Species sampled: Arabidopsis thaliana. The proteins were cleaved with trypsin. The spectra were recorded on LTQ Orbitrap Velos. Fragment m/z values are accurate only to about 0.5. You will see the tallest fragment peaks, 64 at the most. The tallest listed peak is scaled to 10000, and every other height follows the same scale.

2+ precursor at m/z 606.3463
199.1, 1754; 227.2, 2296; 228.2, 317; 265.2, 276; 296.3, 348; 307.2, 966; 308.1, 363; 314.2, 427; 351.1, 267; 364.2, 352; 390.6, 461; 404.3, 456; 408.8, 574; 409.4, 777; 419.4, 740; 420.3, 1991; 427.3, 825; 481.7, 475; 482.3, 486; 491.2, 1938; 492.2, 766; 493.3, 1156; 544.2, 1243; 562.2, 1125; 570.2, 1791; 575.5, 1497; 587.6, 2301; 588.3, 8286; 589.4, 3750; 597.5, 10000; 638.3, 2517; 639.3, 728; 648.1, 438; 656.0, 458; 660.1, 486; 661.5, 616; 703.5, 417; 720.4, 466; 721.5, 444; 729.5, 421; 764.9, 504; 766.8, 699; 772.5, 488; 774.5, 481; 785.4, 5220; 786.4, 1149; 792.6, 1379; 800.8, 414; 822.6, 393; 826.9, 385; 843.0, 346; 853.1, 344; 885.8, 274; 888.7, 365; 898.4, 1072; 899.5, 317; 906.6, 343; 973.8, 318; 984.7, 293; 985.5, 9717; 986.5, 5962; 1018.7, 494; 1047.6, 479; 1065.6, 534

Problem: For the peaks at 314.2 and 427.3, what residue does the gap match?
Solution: The difference is 113.1, which corresponds to leucine or isoleucine (L/I), residue mass 113.1.

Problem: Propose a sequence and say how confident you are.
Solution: LISLFFALC(cam)K
Confidence: secure

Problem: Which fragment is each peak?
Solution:
199.1 → a2
227.2 → b2
296.3 → b3-H2O
307.2 → y2
314.2 → b3
409.4 → b4-H2O
420.3 → y3
427.3 → b4
491.2 → y4
492.2 → y4 M+1
493.3 → y8^2+
597.5 → precursor-H2O^2+
638.3 → y5
639.3 → y5 M+1
703.5 → b6-H2O
774.5 → b7-H2O
785.4 → y6
786.4 → y6 M+1
792.6 → b7
898.4 → y7
899.5 → y7 M+1
985.5 → y8
986.5 → y8 M+1
1047.6 → b9-H2O
1065.6 → b9

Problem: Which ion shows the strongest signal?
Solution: m/z 597.5 = precursor-H2O^2+; the whole peptide after loss of water.

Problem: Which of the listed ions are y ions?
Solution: y2, y3, y4, y5, y6, y7 and y8.

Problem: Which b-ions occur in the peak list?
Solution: b2, b3, b4, b7 and b9.